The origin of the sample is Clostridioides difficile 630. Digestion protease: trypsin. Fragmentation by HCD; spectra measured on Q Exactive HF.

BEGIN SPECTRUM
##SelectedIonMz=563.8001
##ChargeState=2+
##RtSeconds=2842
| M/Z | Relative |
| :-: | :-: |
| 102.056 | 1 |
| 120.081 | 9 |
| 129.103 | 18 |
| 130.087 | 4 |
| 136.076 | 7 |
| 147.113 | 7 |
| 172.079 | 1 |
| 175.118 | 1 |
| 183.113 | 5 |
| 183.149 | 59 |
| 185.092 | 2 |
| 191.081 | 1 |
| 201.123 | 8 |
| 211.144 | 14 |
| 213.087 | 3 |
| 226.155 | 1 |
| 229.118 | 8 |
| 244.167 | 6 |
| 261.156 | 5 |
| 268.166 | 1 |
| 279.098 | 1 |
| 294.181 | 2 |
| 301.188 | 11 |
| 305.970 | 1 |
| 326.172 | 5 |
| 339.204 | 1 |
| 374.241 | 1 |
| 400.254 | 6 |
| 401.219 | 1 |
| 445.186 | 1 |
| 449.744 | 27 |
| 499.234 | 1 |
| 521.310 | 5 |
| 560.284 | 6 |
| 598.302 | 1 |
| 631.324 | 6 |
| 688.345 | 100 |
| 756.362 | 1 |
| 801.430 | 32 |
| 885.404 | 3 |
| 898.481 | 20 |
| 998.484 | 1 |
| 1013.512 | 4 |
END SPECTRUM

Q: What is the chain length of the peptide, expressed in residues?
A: 11 residues long.

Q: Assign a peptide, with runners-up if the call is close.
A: IDPIGAC[Carbamidomethyl]VGPK, almost certain, 99%

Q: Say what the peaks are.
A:
- 129.103: y1-H2O
- 130.087: y1-NH3
- 147.113: y1
- 183.149: int PI-CO
- 185.092: int DP-CO
- 201.123: a2
- 211.144: int PI
- 213.087: int DP
- 226.155: y2-H2O
- 229.118: b2
- 244.167: y2
- 268.166: int PIG
- 301.188: y3
- 326.172: b3
- 339.204: int PIGA
- 400.254: y4
- 401.219: y8^2
- 449.744: y9^2
- 499.234: int PIGAC[Carbamidomethyl]
- 560.284: y5
- 598.302: int PIGAC[Carbamidomethyl]V
- 631.324: y6
- 688.345: y7
- 801.430: y8
- 898.481: y9
- 1013.512: y10

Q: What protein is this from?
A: Transcription termination/antitermination protein NusA (nusA, Q18BH2), residues 246 to 256.

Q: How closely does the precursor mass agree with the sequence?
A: Calc. m/z 563.7999, error +0.4 ppm.

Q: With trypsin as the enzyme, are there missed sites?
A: Count: 0.